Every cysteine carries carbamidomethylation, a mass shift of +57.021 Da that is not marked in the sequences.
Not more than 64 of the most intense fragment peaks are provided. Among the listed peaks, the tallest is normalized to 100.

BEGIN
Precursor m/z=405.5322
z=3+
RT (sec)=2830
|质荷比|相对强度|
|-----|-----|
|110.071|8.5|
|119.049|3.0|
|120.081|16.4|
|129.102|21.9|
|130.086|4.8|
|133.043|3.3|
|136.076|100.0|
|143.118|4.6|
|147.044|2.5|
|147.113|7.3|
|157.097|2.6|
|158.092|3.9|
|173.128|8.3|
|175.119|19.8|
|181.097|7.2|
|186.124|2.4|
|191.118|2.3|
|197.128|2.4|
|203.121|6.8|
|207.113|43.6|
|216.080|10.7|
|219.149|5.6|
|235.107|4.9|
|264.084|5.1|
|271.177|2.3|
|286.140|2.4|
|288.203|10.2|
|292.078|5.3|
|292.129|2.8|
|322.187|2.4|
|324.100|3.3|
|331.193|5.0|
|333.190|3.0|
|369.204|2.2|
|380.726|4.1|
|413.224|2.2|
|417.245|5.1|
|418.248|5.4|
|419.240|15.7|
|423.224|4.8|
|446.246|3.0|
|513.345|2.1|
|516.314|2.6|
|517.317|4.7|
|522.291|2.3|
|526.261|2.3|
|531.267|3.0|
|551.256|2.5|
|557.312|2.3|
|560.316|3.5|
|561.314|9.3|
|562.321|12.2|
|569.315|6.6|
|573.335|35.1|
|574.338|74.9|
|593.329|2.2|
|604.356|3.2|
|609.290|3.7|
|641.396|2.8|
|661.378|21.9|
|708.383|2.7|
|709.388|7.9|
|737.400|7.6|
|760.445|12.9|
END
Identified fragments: 175.119: y1 +R, 322.187: y2 +F, 419.240: y3 +P, 604.356: y5 +GK, 661.378: y6 +G, 331.193: y6++, 760.445: y7 +V, 380.726: y7++, 446.246: y8++ +M, 526.261: y9++ +C, 324.100: b2 +YC, 158.092: y1-NH3, 120.081: Imm-F, 133.043: Imm-C(cam), 136.076: Imm-Y
Suggested sequence: YCMVGGKPFR
Reliability: 99%
Next best: -
Chemical formula: C54H83N15O13S2
Precursor error: +0.9 ppm
Source protein: Hydrogenase small subunit (GQ588_03005, A0A857DG49)
Species: Dehalobacter restrictus
Observed mass: 1213.575 Da
Stretches of unproven order: G6-K7
Probably mixed in: AYGVEIR, 2+, precursor 404.22. Ions: 235.107: b2, 288.203: y2, 292.129: b3, 417.245: y3, 516.314: y4, 573.335: y5

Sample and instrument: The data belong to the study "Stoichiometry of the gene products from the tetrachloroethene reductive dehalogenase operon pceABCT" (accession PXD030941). Sample: Dehalobacter restrictus. The protease used was trypsin. Fragmentation: HCD; instrument: Orbitrap Exploris 480.